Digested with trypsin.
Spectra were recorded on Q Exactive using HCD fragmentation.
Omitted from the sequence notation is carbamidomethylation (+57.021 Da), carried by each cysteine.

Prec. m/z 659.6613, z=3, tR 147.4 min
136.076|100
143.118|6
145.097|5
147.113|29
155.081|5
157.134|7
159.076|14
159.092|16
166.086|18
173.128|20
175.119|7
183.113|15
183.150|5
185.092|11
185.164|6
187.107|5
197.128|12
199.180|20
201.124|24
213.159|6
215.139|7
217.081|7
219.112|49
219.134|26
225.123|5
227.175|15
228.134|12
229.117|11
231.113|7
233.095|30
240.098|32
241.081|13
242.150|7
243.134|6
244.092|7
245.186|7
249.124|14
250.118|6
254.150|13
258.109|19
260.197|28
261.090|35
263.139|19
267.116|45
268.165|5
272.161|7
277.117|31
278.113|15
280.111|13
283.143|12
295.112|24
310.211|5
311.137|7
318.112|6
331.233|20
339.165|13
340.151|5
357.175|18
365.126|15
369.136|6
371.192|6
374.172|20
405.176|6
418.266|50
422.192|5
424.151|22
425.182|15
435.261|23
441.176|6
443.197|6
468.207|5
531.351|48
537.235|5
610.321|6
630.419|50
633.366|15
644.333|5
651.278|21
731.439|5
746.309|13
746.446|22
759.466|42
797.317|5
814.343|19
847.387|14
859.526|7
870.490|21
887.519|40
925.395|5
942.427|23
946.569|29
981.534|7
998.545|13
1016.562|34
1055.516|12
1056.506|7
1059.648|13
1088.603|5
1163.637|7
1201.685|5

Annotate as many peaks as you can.
147.113 is y1, 260.197 is y2, 331.233 is y3, 418.266 is y4, 531.351 is y5, 630.419 is y6, 759.466 is y7, 887.519 is y8, 1016.562 is y9, 1163.637 is y10, 295.112 is b2, 424.151 is b3, 537.235 is b4, 651.278 is b5, 814.343 is b6, 201.124 is y4-NH3²⁺, 870.490 is y8-NH3, 435.261 is y8-H2O²⁺, 998.545 is y9-H2O, 797.317 is b6-NH3, 267.116 is a2, 159.076 is internal-SA, 185.164 is internal-VL-CO, 213.159 is internal-VL, 215.139 is internal-EL-CO, 225.123 is internal-EL-H2O, 228.134 is internal-LN, 229.117 is internal-EV, 233.095 is internal-ME-CO, 240.098 is internal-EQ-H2O, 243.134 is internal-EL, 249.124 is internal-FE-CO, 250.118 is internal-NY-CO, 254.150 is internal-LSA-H2O, 258.109 is internal-EQ, 261.090 is internal-ME, 272.161 is internal-LSA, 277.117 is internal-FE, 278.113 is internal-NY, 283.143 is internal-YF-CO, 311.137 is internal-YF, 339.165 is internal-ELN-H2O, 357.175 is internal-ELN, 374.172 is internal-MEL, 405.176 is internal-FEQ, 425.182 is internal-NYF, 136.076 is immonium Y

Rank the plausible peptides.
{"YMELNYFEQEVLSAIK": "99%"}

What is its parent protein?
HSac2 domain-containing protein (NEMVEDRAFT_v1g127574, A7SQI5), residues 146 to 161.

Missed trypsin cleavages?
None.

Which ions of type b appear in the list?
b2, b3, b4, b5 and b6.